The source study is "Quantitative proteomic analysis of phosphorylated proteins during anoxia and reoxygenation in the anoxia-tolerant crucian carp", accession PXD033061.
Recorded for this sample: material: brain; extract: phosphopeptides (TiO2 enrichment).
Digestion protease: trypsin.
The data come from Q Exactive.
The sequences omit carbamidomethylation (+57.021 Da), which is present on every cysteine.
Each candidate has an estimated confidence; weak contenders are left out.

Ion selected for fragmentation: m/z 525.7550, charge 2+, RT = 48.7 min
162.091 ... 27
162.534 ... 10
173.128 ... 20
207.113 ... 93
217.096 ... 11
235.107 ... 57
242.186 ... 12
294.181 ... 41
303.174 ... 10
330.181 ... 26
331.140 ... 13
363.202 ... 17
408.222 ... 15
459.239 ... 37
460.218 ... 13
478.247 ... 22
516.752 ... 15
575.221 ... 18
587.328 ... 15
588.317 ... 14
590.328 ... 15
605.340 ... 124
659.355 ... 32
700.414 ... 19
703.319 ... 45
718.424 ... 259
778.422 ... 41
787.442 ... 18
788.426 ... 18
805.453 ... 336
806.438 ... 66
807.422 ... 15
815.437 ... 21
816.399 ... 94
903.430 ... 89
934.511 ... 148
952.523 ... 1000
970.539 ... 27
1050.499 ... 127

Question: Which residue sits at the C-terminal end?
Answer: Lysine, K.

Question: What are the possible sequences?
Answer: FSLKNS(+79.97)FK (99%)

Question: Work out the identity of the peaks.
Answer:
- 207.113: a2
- 217.096: b2-H2O
- 235.107: b2
- 242.186: internal LK
- 294.181: y2
- 303.174: y5-H3PO4(2+)
- 330.181: b3-H2O
- 363.202: y3-H3PO4
- 516.752: precursor-H2O(2+)
- 575.221: y4
- 590.328: b5
- 605.340: y5-H3PO4
- 659.355: b6-H3PO4
- 703.319: y5
- 718.424: y6-H3PO4
- 805.453: y7-H3PO4
- 816.399: y6
- 903.430: y7
- 1050.499: precursor

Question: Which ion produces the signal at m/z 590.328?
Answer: The identity of the m/z 590.328 peak is b5: the first 5 residues (FSLKN), charge 1+.